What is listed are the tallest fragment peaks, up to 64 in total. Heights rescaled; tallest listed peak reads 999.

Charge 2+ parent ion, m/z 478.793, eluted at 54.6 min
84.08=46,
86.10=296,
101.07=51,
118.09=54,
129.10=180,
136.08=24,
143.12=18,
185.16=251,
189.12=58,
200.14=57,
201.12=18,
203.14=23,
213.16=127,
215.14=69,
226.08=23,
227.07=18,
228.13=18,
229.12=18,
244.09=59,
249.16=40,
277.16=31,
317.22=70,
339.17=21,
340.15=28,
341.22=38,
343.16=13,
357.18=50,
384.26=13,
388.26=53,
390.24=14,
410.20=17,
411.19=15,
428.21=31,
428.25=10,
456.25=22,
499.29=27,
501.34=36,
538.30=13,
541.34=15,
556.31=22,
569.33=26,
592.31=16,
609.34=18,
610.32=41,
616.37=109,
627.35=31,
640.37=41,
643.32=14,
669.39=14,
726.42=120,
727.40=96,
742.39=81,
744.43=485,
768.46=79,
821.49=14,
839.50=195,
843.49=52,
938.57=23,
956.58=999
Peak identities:
y1 118.09
y2 189.12
y3 317.22
y4 388.26
y5 501.34
y6 616.37
y7 744.43
y8 843.49
b2 213.16
b3 341.22
b4 456.25
b5 569.33
b6 640.37
b7 768.46
b8 839.50
y7-H2O 726.42
y7-NH3 727.40
b8-H2O 821.49
a2 185.16
a4 428.25
a5 541.34
p 956.58
int AK 200.14
int DL-CO 201.12
int VQ 228.13
int DL 229.12
int QD 244.09
int VQD 343.16
int QDL 357.18
int LAKA 384.26
int QDLA 428.21
immonium K-NH3 84.08
immonium L/I 86.10
immonium Q 101.07
Call: LVQDLAKAV
Certainty: confident, 99%
Competing matches: n/a
PTMs: none; Calculated mass: 955.5702 Da; Explained intensity: 82%; Bond coverage: 8 of 8; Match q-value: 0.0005; From protein: G2/mitotic-specific cyclin-B1 (CCNB1, P14635); Protein's organism: Homo sapiens; Neutral mass: 955.571 Da

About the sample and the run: Species sampled: Homo sapiens. Conditions of this sample: run type: fraction series; strain: SK-N-MC expressing HLA-A*02:01; material: cells; health: Ewing sarcoma; treatment: untreated; extract: HLA class I peptides (bb7.2 immunoprecipitation); fraction: 8. Which protease was used? None; the peptides were measured undigested. MS/MS acquired on Orbitrap Fusion.